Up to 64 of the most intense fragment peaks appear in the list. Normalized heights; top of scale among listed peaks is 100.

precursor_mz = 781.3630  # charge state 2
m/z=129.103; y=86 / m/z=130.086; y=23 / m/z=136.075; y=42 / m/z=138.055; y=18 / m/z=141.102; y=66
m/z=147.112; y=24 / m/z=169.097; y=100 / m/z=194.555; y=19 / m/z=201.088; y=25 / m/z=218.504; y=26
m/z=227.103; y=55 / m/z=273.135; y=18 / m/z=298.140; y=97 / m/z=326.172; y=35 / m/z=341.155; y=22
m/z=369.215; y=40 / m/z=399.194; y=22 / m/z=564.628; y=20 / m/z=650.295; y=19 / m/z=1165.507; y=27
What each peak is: -
Ranked matches: not identified

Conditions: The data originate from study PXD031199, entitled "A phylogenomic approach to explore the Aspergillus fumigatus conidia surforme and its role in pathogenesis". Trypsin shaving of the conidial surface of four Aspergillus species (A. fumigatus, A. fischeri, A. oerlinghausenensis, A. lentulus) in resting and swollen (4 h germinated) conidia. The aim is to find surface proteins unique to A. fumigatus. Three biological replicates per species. Digestion enzyme: trypsin. The instrument was Q Exactive HF.